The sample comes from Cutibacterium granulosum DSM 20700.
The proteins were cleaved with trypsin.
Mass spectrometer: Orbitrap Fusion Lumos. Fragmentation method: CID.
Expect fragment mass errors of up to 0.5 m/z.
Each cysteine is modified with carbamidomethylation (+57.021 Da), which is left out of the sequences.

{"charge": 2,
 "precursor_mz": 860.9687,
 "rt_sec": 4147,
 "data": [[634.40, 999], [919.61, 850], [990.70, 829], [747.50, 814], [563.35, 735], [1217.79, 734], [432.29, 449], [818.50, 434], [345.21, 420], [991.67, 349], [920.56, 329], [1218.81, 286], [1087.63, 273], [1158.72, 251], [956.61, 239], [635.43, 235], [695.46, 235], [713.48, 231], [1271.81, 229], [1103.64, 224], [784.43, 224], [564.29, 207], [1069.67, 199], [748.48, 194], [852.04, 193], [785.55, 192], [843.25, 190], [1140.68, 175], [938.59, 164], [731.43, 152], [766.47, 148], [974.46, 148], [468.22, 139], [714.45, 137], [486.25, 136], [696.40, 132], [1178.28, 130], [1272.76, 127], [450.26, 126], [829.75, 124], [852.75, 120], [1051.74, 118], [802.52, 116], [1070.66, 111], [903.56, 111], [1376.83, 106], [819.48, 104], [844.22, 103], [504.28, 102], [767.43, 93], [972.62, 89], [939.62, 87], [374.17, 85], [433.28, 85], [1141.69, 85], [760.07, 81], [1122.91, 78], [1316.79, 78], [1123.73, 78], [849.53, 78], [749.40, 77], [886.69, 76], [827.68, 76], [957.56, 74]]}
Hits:
#1 TTTTVNLATALAMSGLR [0.99]
Modifications: none
Monoisotopic mass: 1719.9189 Da
Precursor mass error: +2.3 ppm
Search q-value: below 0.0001
Protein match: Chromosome partitioning protein ParA (H641_03083, U1GKU6)
Neutral mass: 1719.923 Da
Stretches of unproven order: G15-R17
Fragment ions:
m/z 345.21: y3
m/z 432.29: y4
m/z 563.35: y5
m/z 634.40: y6
m/z 747.50: y7
m/z 818.50: y8
m/z 919.61: y9
m/z 990.70: y10
m/z 1103.64: y11
m/z 1217.79: y12
m/z 1316.79: y13
m/z 760.07: y15^2
m/z 504.28: b5
m/z 731.43: b7
m/z 802.52: b8
m/z 903.56: b9
m/z 974.46: b10
m/z 1087.63: b11
m/z 1158.72: b12
m/z 1376.83: b14
m/z 972.62: y10-H2O
m/z 486.25: b5-H2O
m/z 713.48: b7-H2O
m/z 784.43: b8-H2O
m/z 886.69: b9-NH3
m/z 956.61: b10-H2O
m/z 1069.67: b11-H2O
m/z 1140.68: b12-H2O
m/z 1271.81: b13-H2O
m/z 852.04: parent-H2O^2
m/z 433.28: y4 iso1
m/z 564.29: y5 iso1
m/z 635.43: y6 iso1
m/z 748.48: y7 iso1
m/z 819.48: y8 iso1
m/z 920.56: y9 iso1
m/z 991.67: y10 iso1
m/z 1218.81: y12 iso1
m/z 1272.76: b13-H2O iso1